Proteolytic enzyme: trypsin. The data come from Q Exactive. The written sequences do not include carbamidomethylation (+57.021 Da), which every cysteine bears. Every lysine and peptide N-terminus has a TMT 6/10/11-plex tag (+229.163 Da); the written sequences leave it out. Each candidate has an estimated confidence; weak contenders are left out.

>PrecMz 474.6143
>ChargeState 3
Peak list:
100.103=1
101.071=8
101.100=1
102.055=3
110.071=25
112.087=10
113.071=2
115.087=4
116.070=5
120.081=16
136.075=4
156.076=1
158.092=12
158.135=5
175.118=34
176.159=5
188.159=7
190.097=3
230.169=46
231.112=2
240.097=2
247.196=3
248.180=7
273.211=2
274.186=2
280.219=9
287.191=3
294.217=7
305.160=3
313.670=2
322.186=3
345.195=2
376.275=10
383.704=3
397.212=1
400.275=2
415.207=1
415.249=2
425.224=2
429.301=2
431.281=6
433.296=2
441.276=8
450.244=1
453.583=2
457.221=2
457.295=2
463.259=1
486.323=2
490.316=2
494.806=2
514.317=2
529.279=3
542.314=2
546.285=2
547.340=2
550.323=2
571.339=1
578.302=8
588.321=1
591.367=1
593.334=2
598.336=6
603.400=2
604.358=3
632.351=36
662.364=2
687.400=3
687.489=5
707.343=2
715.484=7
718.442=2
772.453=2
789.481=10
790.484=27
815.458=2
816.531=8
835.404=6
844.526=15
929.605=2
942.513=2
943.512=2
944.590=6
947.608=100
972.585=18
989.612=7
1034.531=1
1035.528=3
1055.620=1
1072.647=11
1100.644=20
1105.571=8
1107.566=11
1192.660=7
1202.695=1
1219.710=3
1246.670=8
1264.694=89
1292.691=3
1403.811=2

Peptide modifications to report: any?
No.

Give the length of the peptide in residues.
Peptide length = 7 residues.

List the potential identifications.
KQEQQFR
Confidence: 0.99
Other contenders: nothing close

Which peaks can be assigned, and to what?
230.169: whole tag, 175.118: y1, 1100.644: b5, 972.585: b4, 120.081: imm F, 844.526: b3, 158.092: y1-NH3, 1072.647: a5, 112.087: imm R-NH3, 578.302: y4, 816.531: a3, 101.071: imm Q, 715.484: b2, 294.217: b1(2+), 944.590: a4, 835.404: y6, 687.489: a2, 305.160: y2-NH3, 322.186: y2, 102.055: imm E, 707.343: y5, 542.314: b5-NH3(2+), 450.244: y3